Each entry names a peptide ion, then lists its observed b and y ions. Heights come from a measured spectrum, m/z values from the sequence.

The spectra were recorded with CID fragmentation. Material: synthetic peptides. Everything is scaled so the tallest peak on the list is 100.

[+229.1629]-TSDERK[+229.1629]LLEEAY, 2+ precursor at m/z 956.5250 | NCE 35
331.218 3 b1
418.250 3 b2
533.277 59 b3
588.343 8 b6++
624.288 1 y5
625.869 9 y8++
644.885 21 b7++
662.319 15 b4
690.390 84 y9++
701.427 31 b8++
737.372 1 y6
747.904 11 y10++
765.948 90 b9++
791.420 5 y11++
818.421 7 b5
830.470 100 b10++
865.988 78 b11++
1094.630 9 y7
1175.678 2 b6
1250.731 20 y8
1288.763 2 b7
1379.773 52 y9
1401.847 2 b8
1494.800 2 y10
1530.889 2 b9
1581.832 4 y11

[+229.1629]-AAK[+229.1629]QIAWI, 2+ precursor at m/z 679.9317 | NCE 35
301.207 3 b1
318.181 1 y2
372.244 1 b2
429.284 16 b4++
485.826 36 b5++
521.345 80 b6++
614.384 72 b7++
630.361 100 y5
729.502 1 b3
857.561 1 b4
970.645 2 b5
987.619 2 y6
1041.682 4 b6
1058.656 2 y7

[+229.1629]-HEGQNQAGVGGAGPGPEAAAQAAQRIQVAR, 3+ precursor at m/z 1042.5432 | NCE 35
367.229 8 b1
462.230 2 b6++
473.283 3 y4
496.272 13 b2
497.749 3 b7++
506.804 2 y9++
526.260 5 b8++
553.293 3 b3
570.833 3 y10++
575.794 1 b9++
586.367 4 y5
606.352 2 y11++
632.815 1 b11++
641.871 2 y12++
668.334 4 b12++
677.389 26 y13++
681.352 5 b4
696.845 3 b13++
742.468 1 y6
745.371 2 b14++
773.882 1 b15++
790.437 4 y15++
795.395 7 b5
818.948 3 y16++
867.474 17 y17++
870.527 1 y7
886.929 9 b17++
895.985 14 y18++
922.448 5 b18++
923.453 13 b6
931.503 8 y19++
941.564 2 y8
957.966 3 b19++
960.014 10 y20++
988.525 65 y21++
993.485 4 b20++
994.490 18 b7
1012.601 4 y9
1051.512 7 b8
1057.514 3 b21++
1066.570 28 y23++
1093.033 3 b22++
1102.088 19 y24++
1128.551 1 b23++
1140.660 1 y10
1150.580 15 b9
1166.117 8 y25++
1192.581 2 b24++
1207.602 7 b10
1211.697 1 y11
1223.139 21 y26++
1264.623 7 b11
1270.631 7 b25++
1282.734 2 y12
1287.168 4 y27++
1315.679 100 y28++
1327.173 3 b26++
1335.660 17 b12
1353.771 5 y13
1380.200 36 y29++
1391.203 6 b27++
1392.682 14 b13
1440.737 11 b28++
1476.255 40 b29++
1489.734 3 b14
1546.756 5 b15
1579.866 1 y15
1772.851 7 b17
1914.926 1 b19

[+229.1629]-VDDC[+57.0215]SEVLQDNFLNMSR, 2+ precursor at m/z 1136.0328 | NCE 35
329.239 2 b1
393.191 2 y3
444.266 21 b2
507.234 3 y4
559.292 48 b3
620.318 5 y5
668.838 2 y11++
719.323 5 b4
733.359 1 y12++
767.387 8 y6
776.875 1 y13++
806.355 8 b5
856.890 1 y14++
881.430 100 y7
914.404 1 y15++
935.398 31 b6
971.917 1 y16++
996.457 16 y8
1034.466 41 b7
1124.515 5 y9
1147.550 14 b8
1237.599 24 y10
1275.609 12 b9
1336.668 17 y11
1390.636 69 b10
1465.710 4 y12
1504.679 6 b11
1552.742 7 y13
1651.747 3 b12
1712.773 37 y14
1764.831 5 b13
1827.800 14 y15
1878.874 4 b14
1942.827 6 y16

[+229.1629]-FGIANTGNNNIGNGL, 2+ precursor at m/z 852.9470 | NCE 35
303.166 3 y3
360.188 14 y4
377.239 8 b1
434.260 7 b2
473.272 14 y5
547.344 47 b3
587.315 8 y6
618.381 54 b4
701.358 17 y7
732.424 49 b5
815.401 8 y8
833.472 32 b6
872.422 14 y9
890.493 8 b7
973.470 24 y10
1004.536 22 b8
1087.513 25 y11
1118.579 22 b9
1158.550 22 y12
1232.622 29 b10
1328.655 22 y14
1345.706 100 b11
1402.728 12 b12